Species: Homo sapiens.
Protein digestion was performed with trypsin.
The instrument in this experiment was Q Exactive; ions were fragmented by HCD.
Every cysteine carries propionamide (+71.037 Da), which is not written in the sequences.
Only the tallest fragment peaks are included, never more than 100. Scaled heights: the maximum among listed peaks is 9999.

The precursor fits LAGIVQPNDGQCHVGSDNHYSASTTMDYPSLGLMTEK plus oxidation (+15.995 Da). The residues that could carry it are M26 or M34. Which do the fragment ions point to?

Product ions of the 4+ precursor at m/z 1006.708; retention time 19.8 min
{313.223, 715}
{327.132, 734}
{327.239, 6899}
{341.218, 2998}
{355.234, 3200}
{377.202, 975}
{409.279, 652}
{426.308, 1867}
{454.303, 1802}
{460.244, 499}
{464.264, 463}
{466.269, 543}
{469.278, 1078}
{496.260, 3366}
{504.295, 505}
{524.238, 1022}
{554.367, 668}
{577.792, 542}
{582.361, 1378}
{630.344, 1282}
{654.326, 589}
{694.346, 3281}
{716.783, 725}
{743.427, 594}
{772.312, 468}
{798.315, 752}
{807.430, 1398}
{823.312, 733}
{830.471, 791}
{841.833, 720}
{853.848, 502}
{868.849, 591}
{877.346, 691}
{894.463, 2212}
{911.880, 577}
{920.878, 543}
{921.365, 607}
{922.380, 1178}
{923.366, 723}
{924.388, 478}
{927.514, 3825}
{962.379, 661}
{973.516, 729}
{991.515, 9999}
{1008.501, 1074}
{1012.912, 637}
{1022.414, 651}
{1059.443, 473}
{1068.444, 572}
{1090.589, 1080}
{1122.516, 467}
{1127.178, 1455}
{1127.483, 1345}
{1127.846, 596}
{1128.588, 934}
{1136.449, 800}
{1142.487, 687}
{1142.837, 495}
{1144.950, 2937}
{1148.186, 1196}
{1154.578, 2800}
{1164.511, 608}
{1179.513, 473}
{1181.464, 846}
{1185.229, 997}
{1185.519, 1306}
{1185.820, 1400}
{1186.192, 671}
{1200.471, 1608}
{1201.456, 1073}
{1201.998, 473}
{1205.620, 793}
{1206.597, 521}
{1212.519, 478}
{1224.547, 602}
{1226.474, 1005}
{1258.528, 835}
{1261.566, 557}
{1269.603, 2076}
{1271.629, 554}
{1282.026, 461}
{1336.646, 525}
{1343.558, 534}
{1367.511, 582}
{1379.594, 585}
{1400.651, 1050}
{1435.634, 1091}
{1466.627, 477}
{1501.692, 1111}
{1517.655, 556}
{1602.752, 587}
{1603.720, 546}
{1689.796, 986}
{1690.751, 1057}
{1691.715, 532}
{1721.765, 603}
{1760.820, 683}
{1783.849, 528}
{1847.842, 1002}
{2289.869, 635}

y9^2 at 496.260, y6 at 694.346 and y9 at 991.515 can be matched with the modification on M34, but not with it on M26. The modified residue is M34: LAGIVQPNDGQCHVGSDNHYSASTTMDYPSLGLM[Oxidation]TEK.

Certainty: 0.99
Fragment assignments: 991.515 y9; 327.239 a4; 927.514 y9-CH4SO; 496.260 y9^2; 694.346 y6; 355.234 b4; 341.218 int IVQ; 1154.578 y10; 894.463 y8; 1269.603 y11; 426.308 a5; 454.303 b5; 807.430 y7; 582.361 b6; 630.344 y6-CH4SO; 1501.692 y13; 1435.634 b27^2; 1400.651 y12; 524.238 y4; 1847.842 y17; 1689.796 y15; 377.202 y3; 327.132 int PND; 973.516 y9-H2O; 1760.820 y16; 554.367 a6; 743.427 y7-CH4SO; 1602.752 y14; 1261.566 y34^3; 577.792 y10^2; 1783.849 y17-CH4SO; 1336.646 y12-CH4SO; 460.244 y4-CH4SO; 1122.516 y20-H2O^2; 464.264 y9-CH4SO^2